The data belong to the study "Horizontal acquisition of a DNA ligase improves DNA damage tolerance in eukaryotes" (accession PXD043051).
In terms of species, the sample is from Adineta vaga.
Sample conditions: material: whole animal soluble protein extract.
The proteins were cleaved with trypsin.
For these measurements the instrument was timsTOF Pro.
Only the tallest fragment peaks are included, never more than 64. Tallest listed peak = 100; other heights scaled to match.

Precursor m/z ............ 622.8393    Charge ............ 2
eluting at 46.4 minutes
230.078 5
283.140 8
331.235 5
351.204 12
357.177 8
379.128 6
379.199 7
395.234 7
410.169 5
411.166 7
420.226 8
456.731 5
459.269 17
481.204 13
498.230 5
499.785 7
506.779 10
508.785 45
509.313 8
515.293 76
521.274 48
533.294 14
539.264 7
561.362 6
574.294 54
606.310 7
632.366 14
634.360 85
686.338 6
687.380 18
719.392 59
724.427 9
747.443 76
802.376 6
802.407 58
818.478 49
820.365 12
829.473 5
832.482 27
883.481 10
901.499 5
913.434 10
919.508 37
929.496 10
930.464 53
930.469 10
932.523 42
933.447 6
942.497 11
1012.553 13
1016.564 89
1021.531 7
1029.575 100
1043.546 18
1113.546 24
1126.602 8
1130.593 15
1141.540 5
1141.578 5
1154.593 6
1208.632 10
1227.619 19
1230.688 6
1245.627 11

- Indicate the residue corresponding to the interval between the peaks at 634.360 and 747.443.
  Peak-to-peak difference 113.083; matches leucine or isoleucine (L/I), residue mass 113.084.

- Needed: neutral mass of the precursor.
  By the relation M = (m/z − 1.00728) × 2, M is 1243.664 Da.

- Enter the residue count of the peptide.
  Its length is 11 residues.

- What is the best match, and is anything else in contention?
  - TNPNAILTC[Carbamidomethyl]LK | very strong

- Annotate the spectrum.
  283.140 [int(PNA)], 410.169 [b4-NH3], 420.226 [y3], 481.204 [b5-NH3], 498.230 [b5], 506.779 [y9-NH3(2+)], 515.293 [y9(2+)], 521.274 [y4], 634.360 [y5], 747.443 [y6], 818.478 [y7], 932.523 [y8], 1012.553 [y9-NH3], 1029.575 [y9], 1126.602 [y10-NH3]
Further peaks fit a co-eluting peptide: DNPSLSVSDIAK (2+, m/z 623.32): 230.078 [b2], 331.235 [y3], 533.294 [y5], 719.392 [y7], 832.482 [y8], 919.508 [y9], 1016.564 [y10]